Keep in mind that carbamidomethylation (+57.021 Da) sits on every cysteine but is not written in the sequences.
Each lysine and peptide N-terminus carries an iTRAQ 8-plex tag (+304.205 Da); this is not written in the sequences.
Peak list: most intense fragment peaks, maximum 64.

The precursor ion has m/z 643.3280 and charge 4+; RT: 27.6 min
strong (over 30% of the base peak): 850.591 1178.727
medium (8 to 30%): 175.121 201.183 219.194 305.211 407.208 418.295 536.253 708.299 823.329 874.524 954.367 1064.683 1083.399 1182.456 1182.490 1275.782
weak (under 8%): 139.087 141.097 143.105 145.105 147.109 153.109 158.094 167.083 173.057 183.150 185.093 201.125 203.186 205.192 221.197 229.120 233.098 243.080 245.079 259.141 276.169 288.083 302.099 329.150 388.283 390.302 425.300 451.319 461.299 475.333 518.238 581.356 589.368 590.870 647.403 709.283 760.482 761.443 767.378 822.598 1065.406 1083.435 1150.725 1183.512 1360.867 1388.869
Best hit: IKVDNPIVEMDGDEMTR
Chance of being right: 99%
Competing matches: none found
Mods: only the fixed ones; Calculated mass: 2569.3341 Da; Error: -19.9 ppm; Intensity explained: 72%; Backbone bonds with an ion: 15 of 16; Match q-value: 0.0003; Species: Arachis hypogaea; Precursor neutral mass: 2569.283 Da
Labelled peaks: y1-NH3 158.094, int. DG 173.057, y1 175.121, int. VE-CO 201.125, int. VE 229.120, int. DE 245.079, y2-NH3 259.141, y2 276.169, int. DGD 288.083, int. GDE 302.099, cleaved tag 305.211, a1 390.302, y3 407.208, b1 418.295, b3++ 475.333, y4-H2O 518.238, y4 536.253, b5-NH3++ 581.356, int. KVD 647.403, y6 708.299, int. KVDN 761.443, a2 822.598, y7 823.329, b2 850.591, b10++ 874.524, y8 954.367, b4 1064.683, y9-H2O 1065.406, y9 1083.399, b5 1178.727, y10 1182.490, b6 1275.782, b7 1388.869

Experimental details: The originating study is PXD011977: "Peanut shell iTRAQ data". Sample organism: Arachis hypogaea. Sample details: run type: fraction series; material: shell; extract: high-pH reversed-phase peptide fraction; itraq channels: mixed treatment conditions. The protein sample was treated with trypsin for digestion. The data come from TripleTOF 5600.